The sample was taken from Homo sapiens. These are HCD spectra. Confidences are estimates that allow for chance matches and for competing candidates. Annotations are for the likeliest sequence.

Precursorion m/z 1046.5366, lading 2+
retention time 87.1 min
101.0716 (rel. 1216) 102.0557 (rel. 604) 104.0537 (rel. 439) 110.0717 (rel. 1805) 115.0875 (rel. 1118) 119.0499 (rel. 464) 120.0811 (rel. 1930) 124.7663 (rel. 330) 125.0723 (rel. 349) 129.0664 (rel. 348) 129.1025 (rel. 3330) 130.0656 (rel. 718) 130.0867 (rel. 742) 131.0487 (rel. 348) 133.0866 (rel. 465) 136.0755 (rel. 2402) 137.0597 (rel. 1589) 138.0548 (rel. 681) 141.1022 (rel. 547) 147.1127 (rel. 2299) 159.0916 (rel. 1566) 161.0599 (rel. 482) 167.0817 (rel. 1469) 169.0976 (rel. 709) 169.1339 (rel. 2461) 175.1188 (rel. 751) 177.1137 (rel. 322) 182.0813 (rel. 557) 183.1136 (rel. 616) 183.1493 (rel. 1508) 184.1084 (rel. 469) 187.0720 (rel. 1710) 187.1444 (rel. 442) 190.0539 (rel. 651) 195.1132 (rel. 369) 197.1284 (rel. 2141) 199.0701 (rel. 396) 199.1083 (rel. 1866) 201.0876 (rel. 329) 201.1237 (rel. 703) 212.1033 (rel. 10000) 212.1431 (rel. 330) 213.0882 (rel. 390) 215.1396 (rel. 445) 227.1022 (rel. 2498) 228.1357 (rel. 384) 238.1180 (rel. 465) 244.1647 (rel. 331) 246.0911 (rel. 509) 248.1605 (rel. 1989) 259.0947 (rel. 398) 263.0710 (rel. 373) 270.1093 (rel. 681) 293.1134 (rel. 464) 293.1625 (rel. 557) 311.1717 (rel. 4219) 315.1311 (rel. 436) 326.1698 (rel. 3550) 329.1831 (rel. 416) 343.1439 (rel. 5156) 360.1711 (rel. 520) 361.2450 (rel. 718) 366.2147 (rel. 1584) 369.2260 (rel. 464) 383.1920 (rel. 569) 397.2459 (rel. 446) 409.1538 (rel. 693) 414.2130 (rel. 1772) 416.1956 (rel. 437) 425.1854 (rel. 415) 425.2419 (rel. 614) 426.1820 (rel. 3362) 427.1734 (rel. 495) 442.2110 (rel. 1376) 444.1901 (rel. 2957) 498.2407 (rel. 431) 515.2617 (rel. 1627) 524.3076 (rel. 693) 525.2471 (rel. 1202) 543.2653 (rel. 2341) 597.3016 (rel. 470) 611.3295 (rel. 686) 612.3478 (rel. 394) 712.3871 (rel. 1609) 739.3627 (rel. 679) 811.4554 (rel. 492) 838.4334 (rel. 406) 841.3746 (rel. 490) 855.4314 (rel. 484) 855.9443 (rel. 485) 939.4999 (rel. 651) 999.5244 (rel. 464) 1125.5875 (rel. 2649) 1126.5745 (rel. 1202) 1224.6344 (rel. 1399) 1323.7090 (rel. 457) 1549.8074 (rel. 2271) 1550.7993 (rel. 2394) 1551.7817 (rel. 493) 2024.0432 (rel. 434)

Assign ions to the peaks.
ion	m/z
imm Q	101.0716
imm E	102.0557
imm M	104.0537
y1-H2O	129.1025
y1-NH3	130.0867
imm Y	136.0755
y1	147.1127
a2	169.1339
b2	197.1284
y2	248.1605
b3-H2O	293.1625
b3	311.1717
int. GEQ	315.1311
int. PEV	326.1698
int. QVT	329.1831
int. PNM	343.1439
y3	361.2450
b4-NH3	425.1854
int. PEVV	425.2419
b4	442.2110
int. PNMT	444.1901
a5	515.2617
y4	524.3076
b5-H2O	525.2471
b5	543.2653
y6	712.3871
y7	811.4554
y10	1125.5875
y11	1224.6344
y12	1323.7090
y14	1549.8074
y14 isotope	1550.7993

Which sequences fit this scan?
VPNMTPEVVGEQVTSYLTK
Probability: 99%
Alternative assignments: nothing close

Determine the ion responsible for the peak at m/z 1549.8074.
mz=1549.8074; ion=y14; description=the last 14 residues (PEVVGEQVTSYLTK), charge 1+

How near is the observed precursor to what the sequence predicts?
Compared with the calculated m/z (1046.5352), the error amounts to +1.4 ppm.

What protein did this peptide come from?
Cytosolic non-specific dipeptidase (CNDP2, Q96KP4), residues 345 to 363.